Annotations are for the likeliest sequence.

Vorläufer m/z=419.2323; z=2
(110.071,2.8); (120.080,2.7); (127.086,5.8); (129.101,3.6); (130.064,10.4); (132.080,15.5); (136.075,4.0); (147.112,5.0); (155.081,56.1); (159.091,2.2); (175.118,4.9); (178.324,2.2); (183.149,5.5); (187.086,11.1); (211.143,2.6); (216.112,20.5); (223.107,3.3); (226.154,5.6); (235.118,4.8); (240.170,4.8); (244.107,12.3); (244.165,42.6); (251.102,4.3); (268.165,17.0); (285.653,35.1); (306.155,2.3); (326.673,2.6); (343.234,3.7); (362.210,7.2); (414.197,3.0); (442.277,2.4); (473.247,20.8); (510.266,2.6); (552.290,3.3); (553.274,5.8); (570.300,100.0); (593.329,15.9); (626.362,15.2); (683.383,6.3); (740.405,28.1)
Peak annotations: y5 (570.300) | b2 (155.081) | y5²⁺ (285.653) | y7 (740.405) | y4 (473.247) | b3 (268.165) | y6 (683.383) | y5-NH3 (553.274) | a2 (127.086) | internal-LP-CO (183.149) | y1 (175.118) | a3 (240.170) | y5-H2O (552.290) | internal-LP (211.143)
ID: PGLPPNSR
Confidence: medium
Next best: PGIPPNSR - very low
The sequence fits with Ile and with Leu.

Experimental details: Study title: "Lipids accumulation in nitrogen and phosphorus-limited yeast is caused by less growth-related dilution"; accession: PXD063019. Organisms in this study: Yarrowia lipolytica and Rhodotorula toruloides. The proteins underwent trypsin digestion. Fragmentation by HCD.